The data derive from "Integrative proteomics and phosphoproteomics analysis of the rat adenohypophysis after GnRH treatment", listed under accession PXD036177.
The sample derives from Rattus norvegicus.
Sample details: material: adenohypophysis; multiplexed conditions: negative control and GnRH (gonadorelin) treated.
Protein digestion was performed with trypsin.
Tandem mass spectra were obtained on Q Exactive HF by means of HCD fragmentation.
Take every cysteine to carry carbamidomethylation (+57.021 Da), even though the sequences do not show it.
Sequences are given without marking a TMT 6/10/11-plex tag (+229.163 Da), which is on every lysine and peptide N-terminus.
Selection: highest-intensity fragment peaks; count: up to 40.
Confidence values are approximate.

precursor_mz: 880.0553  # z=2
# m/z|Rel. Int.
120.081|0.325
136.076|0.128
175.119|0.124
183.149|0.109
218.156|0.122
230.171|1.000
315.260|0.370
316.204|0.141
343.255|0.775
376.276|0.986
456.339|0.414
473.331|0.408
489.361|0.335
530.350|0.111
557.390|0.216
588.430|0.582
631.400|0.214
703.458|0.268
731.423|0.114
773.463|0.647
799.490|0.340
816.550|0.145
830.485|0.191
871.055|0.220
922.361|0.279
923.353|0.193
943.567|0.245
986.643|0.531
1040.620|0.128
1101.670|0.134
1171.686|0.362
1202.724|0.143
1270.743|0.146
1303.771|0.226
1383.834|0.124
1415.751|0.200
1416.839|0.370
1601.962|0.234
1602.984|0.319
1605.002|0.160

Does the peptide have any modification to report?
No, none.

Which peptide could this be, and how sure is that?
  ILTTDGLIDVIK (prob. 0.99)

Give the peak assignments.
230.171 is cleaved tag | 315.260 is a1 | 343.255 is b1 | 376.276 is y1 | 456.339 is b2 | 489.361 is y2 | 557.390 is b3 | 588.430 is y3 | 703.458 is y4 | 773.463 is b5 | 830.485 is b6 | 871.055 is parent-18^2+ | 943.567 is b7 | 986.643 is y7 | 1101.670 is y8 | 1171.686 is b9 | 1202.724 is y9 | 1270.743 is b10 | 1303.771 is y10 | 1383.834 is b11

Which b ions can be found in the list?
b1, b2, b3, b5, b6, b7, b9, b10 and b11.

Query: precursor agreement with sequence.
The calculated value is m/z 880.0527, and the resulting error is +3.0 ppm.

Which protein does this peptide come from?
Mitochondrial ribosomal protein S21 (Predicted), isoform CRA_a (Mrps21, F7FNX8), residues 29 to 40.

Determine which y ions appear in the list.
y1, y2, y3, y4, y7, y8, y9 and y10.